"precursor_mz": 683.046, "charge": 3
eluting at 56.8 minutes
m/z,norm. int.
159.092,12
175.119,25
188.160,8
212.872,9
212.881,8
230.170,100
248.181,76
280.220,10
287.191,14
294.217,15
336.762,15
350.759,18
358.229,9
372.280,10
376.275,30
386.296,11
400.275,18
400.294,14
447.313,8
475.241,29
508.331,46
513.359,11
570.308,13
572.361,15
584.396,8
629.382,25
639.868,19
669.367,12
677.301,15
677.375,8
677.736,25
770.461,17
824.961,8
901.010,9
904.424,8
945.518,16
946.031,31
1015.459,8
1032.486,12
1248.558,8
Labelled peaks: imm W at 159.092, y1 at 175.119, cleaved tag at 230.170, b1²⁺ at 294.217, b2²⁺ at 350.759, b3²⁺ at 400.294, y3 at 475.241, b5²⁺ at 508.331, b6²⁺ at 572.361, b7²⁺ at 629.382, y5 at 677.301, parent-NH3³⁺ at 677.375, y7 at 904.424, y8-NH3 at 1015.459, y8 at 1032.486, y10 at 1248.558
Matches:
* [TMT6plex]-K[TMT6plex]LVTDQNISDNWR, probability 0.99
Modified residues: a TMT 6/10/11-plex tag on the N-terminus and a TMT 6/10/11-plex tag on K1 | Molecular formula: C84[13C]8H149N23[15N]2O27 | Intensity explained: 48% | Backbone bonds with an ion: 9 of 12 | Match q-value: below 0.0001 | Neutral mass: 2046.116 Da | Order taken from the database: T4-D5, S9-D10, N11-W12

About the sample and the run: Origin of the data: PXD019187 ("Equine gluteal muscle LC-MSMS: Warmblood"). The biological source of the sample is Equus caballus. The study asks which molecular changes drive myofibrillar myopathy (MFM) in Warmblood horses. Gluteus medius biopsies from 5 MFM and 4 control Warmblood horses were profiled by TMT10 quantitative proteomics alongside a separate mRNA-seq dataset. Enzyme: trypsin. The spectra were recorded on Q Exactive HF.